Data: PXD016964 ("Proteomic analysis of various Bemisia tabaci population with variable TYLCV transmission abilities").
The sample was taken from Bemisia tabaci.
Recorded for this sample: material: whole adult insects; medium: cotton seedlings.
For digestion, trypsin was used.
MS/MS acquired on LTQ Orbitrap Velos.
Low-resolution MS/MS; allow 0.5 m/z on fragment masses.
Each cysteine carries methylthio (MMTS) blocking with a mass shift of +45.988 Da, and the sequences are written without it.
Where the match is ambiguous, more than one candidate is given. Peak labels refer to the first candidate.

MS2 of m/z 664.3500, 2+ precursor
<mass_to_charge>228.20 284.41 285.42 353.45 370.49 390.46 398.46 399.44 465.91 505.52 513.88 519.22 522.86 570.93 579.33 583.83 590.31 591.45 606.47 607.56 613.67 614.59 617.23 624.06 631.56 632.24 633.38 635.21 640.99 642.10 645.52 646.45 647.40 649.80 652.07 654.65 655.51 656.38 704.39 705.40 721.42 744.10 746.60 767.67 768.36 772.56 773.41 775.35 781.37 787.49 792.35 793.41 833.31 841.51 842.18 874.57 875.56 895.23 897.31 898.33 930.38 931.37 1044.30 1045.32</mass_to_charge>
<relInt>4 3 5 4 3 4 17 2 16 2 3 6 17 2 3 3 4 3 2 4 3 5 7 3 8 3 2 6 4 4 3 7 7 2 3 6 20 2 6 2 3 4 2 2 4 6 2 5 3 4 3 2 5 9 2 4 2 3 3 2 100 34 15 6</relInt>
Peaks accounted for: 519.22: y5, 590.31: y6 +A, 704.39: y7 +N, 833.31: y8 +E, 930.38: y9 +P, 465.91: y9++, 1044.30: y10 +N, 522.86: y10++, 398.46: b4, 792.35: b8-NH3, 655.51: prec-H2O++, 399.44: b4 isotope, 705.40: y7 isotope, 931.37: y9 isotope, 1045.32: y10 isotope
Interpretation: LGLNPENAETAAK [90%]
Theoretical neutral mass: 1326.6779 Da; Share of listed intensity explained: 58%; Protein match: Uncharacterized protein (BEMITA_LOCUS12434, A0A9P0AL26); Location: 177-189; Protein's organism: Bemisia tabaci; Neutral mass: 1326.685 Da; Stretches of unproven order: L1-L3, E9-K13